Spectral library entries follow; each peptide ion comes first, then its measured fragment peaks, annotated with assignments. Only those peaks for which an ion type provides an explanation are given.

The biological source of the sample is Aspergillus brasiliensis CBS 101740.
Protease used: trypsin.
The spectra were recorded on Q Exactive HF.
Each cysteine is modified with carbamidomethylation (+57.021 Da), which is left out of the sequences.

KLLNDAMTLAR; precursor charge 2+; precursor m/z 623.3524
1004.52 <100> "y9"
891.43 <59> "y8"
86.10 <55> "Imm-L/I"
662.36 <47> "y6"
175.12 <41> "y1"
1117.59 <39> "y10"
101.11 <25> "a1"
777.39 <25> "y7"
242.18 <19> "b2"
460.28 <16> "y4"
337.26 <11> "b3-H2O"
Certainty: confident